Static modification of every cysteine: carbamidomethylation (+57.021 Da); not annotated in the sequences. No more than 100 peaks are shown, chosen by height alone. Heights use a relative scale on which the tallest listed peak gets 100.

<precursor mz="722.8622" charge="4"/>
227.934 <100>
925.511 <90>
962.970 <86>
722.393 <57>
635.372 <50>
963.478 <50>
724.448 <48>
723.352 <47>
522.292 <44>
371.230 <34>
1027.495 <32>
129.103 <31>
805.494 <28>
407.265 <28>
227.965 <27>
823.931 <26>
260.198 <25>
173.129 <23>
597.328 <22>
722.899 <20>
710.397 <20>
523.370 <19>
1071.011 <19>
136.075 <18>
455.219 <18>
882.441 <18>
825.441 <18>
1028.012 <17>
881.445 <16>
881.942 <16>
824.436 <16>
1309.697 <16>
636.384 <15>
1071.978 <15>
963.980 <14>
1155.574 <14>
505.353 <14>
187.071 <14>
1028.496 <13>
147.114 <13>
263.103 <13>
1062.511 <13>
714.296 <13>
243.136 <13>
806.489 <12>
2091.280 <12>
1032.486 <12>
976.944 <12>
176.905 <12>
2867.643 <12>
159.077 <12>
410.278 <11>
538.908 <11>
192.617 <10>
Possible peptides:
  KIEPELDGSDAVTSHDSSTNGLIN(+0.98)FIK | 90%
Calculated monoisotopic mass: 2887.4087 Da
Matched intensity: 31%
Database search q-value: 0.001
Interpreted peaks: y1-H2O+ = 129.103, y1+ = 147.114, y2+ = 260.198, b3+ = 371.230, y3+ = 407.265, int(PELD) = 455.219, y4+ = 522.292, b5+ = 597.328, y5+ = 635.372, b6+ = 710.397, y7+ = 805.494, b7+ = 825.441, precursor+++ = 963.478, b19-NH3++ = 976.944, y20++ = 1032.486, b11+ = 1155.574

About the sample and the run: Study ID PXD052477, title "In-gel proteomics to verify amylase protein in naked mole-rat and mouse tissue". Species listed for the study: Mus musculus and Heterocephalus glaber. Sample conditions: extract: in-gel tryptic digest. Digest: trypsin. Tandem mass spectra were obtained on Orbitrap Exploris 480 by means of HCD fragmentation.